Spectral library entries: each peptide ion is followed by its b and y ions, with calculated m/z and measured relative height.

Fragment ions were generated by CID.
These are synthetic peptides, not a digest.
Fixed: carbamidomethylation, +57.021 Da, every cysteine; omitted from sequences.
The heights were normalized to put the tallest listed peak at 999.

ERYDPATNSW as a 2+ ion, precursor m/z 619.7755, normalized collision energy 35
205.097	329	y1
286.151	73	b2
292.129	451	y2
406.172	244	y3
417.193	24	b7++
449.214	85	b3
474.215	37	b8++
507.220	317	y4
517.731	865	b9++
555.254	24	y9++
564.241	999	b4
578.257	37	y5
661.294	49	b5
675.310	731	y6
732.331	767	b6
790.337	73	y7
833.379	670	b7
947.422	646	b8
953.400	85	y8
1034.454	962	b9

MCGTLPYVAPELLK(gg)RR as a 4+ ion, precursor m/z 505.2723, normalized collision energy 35
331.220	20	y2
342.545	60	y7+++
366.224	50	y8+++
399.247	70	y9+++
400.267	20	y5++
450.148	20	b4
485.953	999	y11+++
513.314	240	y7++
548.833	490	y8++
563.232	150	b5
598.367	330	y9++
629.680	20	y15+++
660.284	90	b6
679.899	110	y10++
728.425	60	y11++
823.348	90	b7
922.416	20	b8

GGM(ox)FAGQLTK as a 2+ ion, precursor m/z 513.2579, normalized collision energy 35
147.113	30	y1
248.160	190	y2
262.086	180	b3
361.245	200	y3
409.154	180	b4
456.236	500	y8++
480.191	659	b5
484.747	60	y9++
489.303	80	y4
537.213	60	b6
546.325	999	y5
617.362	490	y6
665.271	120	b7
764.430	629	y7
778.355	230	b8
879.403	310	b9